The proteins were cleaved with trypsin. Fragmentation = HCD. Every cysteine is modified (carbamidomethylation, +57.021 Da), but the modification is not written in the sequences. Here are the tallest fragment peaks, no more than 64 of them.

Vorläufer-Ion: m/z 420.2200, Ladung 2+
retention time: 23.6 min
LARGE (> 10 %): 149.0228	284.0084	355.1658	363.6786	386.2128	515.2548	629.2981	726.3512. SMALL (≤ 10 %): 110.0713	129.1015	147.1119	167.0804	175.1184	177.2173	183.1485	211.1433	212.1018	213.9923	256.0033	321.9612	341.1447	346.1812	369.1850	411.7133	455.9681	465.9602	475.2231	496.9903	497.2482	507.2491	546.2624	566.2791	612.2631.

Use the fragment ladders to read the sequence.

The precursor ion (m/z 420.2200, charge 2+) has a neutral mass of 838.425 Da.

y ladder (C-terminus first), start = water + proton (19.018):
y1 175.1184: +156.1006 = R
y3 386.2128: +211.0944 = maybe N + P; order not shown
y4 515.2548: +129.0420 = E
y5 629.2981: +114.0433 = N
y6 726.3512: +97.0531 = P
Gap from the last y ion to MH+: 113.08 = L/I

Partial sequence: LPNE[gap 211.0944]R. L is written for L/I.

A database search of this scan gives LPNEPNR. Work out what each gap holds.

The gap of 211.0944 is PN, calculated 211.096.
Whole peptide: calculated 838.430 Da, measured 838.425.

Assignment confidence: 0.99
Assigned peaks:
| m/z | ion |
|---|---|
| 363.68 | y(6)^2 |
| 629.30 | y(5) |
| 386.21 | y(3) |
| 726.35 | y(6) |
| 515.25 | y(4) |
| 355.17 | y(6)-NH3^2 |
| 212.10 | internal PN |
| 341.14 | internal PNE |
| 183.15 | a(2) |
| 175.12 | y(1) |
| 497.25 | y(4)-H2O |
| 369.19 | y(3)-NH3 |
| 211.14 | b(2) |